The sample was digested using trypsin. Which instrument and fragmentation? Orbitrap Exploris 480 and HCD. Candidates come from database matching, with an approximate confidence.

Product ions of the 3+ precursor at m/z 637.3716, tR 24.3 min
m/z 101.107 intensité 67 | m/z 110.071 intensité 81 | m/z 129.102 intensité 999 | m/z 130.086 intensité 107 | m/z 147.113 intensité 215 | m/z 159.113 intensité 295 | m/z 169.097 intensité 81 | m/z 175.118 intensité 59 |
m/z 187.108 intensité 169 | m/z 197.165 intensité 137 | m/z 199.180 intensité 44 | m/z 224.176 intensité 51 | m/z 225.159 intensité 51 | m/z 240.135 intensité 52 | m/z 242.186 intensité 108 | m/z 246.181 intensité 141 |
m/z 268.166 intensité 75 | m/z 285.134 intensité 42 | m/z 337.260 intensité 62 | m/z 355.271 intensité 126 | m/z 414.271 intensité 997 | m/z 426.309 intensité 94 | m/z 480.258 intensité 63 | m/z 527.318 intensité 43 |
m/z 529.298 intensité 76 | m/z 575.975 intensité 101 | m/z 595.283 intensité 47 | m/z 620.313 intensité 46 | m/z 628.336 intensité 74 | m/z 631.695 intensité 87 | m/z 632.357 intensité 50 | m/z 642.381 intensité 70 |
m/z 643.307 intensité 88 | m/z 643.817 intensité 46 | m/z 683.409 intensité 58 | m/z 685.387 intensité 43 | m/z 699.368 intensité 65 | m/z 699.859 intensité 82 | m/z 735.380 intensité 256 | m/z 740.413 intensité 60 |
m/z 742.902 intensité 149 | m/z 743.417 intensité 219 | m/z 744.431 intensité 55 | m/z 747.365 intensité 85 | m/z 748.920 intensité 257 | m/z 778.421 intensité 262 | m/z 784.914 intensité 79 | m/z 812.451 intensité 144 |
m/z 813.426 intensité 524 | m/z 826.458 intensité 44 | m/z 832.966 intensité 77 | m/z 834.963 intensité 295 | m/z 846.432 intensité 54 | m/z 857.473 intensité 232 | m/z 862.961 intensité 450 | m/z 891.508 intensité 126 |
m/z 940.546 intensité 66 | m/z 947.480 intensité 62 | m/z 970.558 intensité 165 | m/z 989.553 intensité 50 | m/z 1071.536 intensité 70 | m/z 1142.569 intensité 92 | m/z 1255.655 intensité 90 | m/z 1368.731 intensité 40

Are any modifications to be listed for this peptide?
No reportable modification.

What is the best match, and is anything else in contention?
- KLIAGAEEKLNTLDPAVK [0.99]

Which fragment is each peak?
101.107 [a1], 129.102 [y1-H2O], 130.086 [y1-NH3], 147.113 [y1], 159.113 [y3^2], 169.097 [int. PA], 224.176 [b2-H2O], 225.159 [b2-NH3], 242.186 [b2], 246.181 [y2], 268.166 [int. PAV], 337.260 [b3-H2O], 355.271 [b3], 414.271 [y4], 426.309 [b4], 527.318 [b10^2], 529.298 [y5], 631.695 [p-NH3^3], 642.381 [y6], 683.409 [b7], 740.413 [b14-NH3^2], 742.902 [y14^2], 748.920 [b14^2], 778.421 [y15^2], 812.451 [b8], 832.966 [b16^2], 834.963 [y16^2], 857.473 [y8], 891.508 [y17^2], 940.546 [b9], 970.558 [y9]

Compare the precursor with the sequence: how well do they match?
From the calculated m/z, 637.3701, an error of +2.4 ppm follows.

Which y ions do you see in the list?
y1, y2, y3, y4, y5, y6, y8, y9, y14, y15, y16 and y17.